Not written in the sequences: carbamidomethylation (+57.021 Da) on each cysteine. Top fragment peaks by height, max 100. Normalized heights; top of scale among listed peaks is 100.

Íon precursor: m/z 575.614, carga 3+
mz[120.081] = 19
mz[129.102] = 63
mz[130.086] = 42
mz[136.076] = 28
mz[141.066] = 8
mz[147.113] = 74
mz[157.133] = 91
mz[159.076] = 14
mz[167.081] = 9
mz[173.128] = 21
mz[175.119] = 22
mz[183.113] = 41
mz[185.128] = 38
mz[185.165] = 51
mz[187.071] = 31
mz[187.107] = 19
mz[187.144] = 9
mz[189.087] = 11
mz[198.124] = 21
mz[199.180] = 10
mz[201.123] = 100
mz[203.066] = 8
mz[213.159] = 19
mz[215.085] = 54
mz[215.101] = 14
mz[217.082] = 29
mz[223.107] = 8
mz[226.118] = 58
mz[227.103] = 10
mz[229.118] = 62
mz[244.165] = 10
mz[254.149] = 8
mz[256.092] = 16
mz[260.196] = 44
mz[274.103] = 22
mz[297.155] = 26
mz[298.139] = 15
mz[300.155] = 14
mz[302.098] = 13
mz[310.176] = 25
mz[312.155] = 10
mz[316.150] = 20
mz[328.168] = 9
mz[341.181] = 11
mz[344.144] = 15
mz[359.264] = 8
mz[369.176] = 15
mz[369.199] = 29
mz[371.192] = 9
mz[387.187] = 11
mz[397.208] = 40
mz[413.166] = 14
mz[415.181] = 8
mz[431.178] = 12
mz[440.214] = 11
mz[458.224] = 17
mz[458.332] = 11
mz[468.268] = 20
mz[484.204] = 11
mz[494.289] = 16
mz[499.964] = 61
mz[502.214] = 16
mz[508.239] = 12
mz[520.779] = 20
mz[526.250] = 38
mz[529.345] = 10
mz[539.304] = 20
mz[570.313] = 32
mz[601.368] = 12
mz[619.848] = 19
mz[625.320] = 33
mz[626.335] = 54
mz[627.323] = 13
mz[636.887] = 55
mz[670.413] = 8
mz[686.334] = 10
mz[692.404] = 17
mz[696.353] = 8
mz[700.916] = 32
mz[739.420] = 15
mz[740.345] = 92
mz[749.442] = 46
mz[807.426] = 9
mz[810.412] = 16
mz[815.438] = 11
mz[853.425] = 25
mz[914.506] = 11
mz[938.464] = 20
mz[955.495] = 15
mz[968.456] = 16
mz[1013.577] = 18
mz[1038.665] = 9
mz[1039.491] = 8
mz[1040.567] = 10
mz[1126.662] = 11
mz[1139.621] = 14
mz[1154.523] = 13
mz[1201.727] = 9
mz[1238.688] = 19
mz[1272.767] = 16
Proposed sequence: AIADSLDADIDVESYK (99%)
Chemical formula: C74H117N17O30; Calculated monoisotopic mass: 1723.8152 Da; Matched intensity: 35%; Bond coverage: 13 of 15; Protein: Aminotransferase (Cthe_0580, A3DCY7); Protein positions: 292-307; Taxon: Acetivibrio thermocellus; Precursor neutral mass: 1723.820 Da
Peak annotations:
m/z 129.102: y1-H2O
m/z 130.086: y1-NH3
m/z 136.076: Imm-Y
m/z 147.113: y1
m/z 157.133: a2
m/z 185.128: b2
m/z 256.092: int ADS-H2O
m/z 274.103: int ADS
m/z 298.139: int DSL-H2O
m/z 300.155: int IAD
m/z 302.098: int DAD
m/z 310.176: y2
m/z 316.150: int DSL
m/z 344.144: int DID
m/z 371.192: b4
m/z 387.187: int IADS
m/z 397.208: y3
m/z 415.181: int LDAD
m/z 431.178: int DSLD
m/z 440.214: b5-H2O
m/z 458.224: b5
m/z 508.239: y4-H2O
m/z 526.250: y4
m/z 625.320: y5
m/z 686.334: b7
m/z 740.345: y6
m/z 853.425: y7
m/z 968.456: y8
m/z 1039.491: y9
m/z 1154.523: y10

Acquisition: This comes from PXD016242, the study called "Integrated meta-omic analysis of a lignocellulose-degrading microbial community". Sample conditions: organism: SEM1b microbial consortium (Ruminiclostridium thermocellum, Coprothermobacter proteolyticus, Methanothermobacter thermautotrophicus and others); material: cells from culture; medium: spruce cellulose medium; time: 13 h. Peptides were produced with trypsin as the protease. The fragmentation method was HCD, and the measurements were made on Q Exactive.